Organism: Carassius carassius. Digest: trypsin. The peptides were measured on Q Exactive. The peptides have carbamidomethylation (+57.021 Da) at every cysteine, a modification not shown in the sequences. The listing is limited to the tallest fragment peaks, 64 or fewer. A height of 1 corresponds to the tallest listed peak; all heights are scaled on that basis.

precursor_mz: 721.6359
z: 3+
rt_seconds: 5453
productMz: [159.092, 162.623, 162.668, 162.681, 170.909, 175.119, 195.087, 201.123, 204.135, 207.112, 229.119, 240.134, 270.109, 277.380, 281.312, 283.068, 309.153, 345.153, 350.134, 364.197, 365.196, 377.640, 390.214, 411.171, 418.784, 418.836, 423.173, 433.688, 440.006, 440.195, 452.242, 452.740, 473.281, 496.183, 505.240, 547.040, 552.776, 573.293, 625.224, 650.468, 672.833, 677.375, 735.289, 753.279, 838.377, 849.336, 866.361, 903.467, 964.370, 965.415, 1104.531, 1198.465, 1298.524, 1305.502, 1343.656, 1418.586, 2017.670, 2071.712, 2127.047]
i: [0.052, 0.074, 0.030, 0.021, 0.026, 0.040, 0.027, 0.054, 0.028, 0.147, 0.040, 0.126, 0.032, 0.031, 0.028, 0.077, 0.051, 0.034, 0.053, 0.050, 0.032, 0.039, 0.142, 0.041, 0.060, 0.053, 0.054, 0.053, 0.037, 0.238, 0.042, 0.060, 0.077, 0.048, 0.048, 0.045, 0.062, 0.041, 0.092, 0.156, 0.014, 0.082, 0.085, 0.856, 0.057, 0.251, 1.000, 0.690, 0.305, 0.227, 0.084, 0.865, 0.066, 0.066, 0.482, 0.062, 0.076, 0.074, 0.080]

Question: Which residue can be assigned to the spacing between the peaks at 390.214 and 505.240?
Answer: Subtraction gives 115.026, which matches the residue mass of aspartate (D) (115.027).

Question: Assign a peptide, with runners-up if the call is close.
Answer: DGGHEEQLVSFDNDDDWGK (0.99)

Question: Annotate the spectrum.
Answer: {"159.09": "immonium W", "195.09": "int GH", "204.14": "y2+", "350.13": "int SFD", "390.21": "y3+", "433.69": "b8++", "496.18": "b5+", "505.24": "y4+", "625.22": "b6+", "735.29": "y6+", "753.28": "b7+", "849.34": "y7+", "866.36": "b8+", "964.37": "y8+", "965.42": "b9+", "1198.47": "y10+"}

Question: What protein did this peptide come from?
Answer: Syntaxin-12 (LOC113119164, A0A6P6RFJ6, Carassius auratus), residues 138 to 156.